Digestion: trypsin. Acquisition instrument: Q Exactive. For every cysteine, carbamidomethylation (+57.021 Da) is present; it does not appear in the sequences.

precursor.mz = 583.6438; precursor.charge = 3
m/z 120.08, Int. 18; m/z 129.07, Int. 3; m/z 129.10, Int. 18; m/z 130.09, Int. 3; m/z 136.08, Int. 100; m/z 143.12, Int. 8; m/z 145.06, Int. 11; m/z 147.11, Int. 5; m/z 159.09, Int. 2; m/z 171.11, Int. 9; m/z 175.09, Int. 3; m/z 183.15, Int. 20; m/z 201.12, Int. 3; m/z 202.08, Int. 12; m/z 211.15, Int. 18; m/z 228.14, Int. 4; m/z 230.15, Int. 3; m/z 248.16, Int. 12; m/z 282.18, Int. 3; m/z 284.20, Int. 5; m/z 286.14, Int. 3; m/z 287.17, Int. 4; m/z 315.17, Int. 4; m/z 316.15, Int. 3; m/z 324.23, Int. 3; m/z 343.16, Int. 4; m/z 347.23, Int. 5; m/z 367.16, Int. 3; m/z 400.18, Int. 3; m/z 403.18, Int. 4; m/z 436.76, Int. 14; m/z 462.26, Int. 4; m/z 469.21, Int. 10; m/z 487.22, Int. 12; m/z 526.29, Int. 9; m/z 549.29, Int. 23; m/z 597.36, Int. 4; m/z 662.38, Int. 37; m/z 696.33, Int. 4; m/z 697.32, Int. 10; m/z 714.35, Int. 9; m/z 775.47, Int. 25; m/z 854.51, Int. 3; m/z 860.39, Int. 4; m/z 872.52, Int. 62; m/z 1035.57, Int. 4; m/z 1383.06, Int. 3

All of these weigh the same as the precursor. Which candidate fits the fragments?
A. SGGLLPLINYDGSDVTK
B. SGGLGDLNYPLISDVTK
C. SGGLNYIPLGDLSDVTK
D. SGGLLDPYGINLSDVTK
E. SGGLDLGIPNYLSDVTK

Answer: B
Count of matched b and y ions: 8 for A, 15 for B, 9 for C, 9 for D and 9 for E.

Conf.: 0.99
Fragment ions: 147.11 = y1; 248.16 = y2; 347.23 = y3; 462.26 = y4; 549.29 = y5; 662.38 = y6; 775.47 = y7; 872.52 = y8; 436.76 = y8^2; 1035.57 = y9; 145.06 = b2; 202.08 = b3; 315.17 = b4; 487.22 = b6; 714.35 = b8; 129.10 = y1-H2O; 130.09 = y1-NH3; 230.15 = y2-H2O; 854.51 = y8-H2O; 469.21 = b6-H2O; 696.33 = b8-H2O; 697.32 = b8-NH3; 860.39 = b9-NH3; 287.17 = a4; 143.12 = internal-GL-CO; 171.11 = internal-GL; 183.15 = internal-PL-CO; 201.12 = internal-IS; 211.15 = internal-PL; 228.14 = internal-LN; 286.14 = internal-LGD; 316.15 = internal-ISD; 324.23 = internal-PLI; 343.16 = internal-DLN; 400.18 = internal-GDLN; 526.29 = internal-PLISD; 136.08 = imm. Y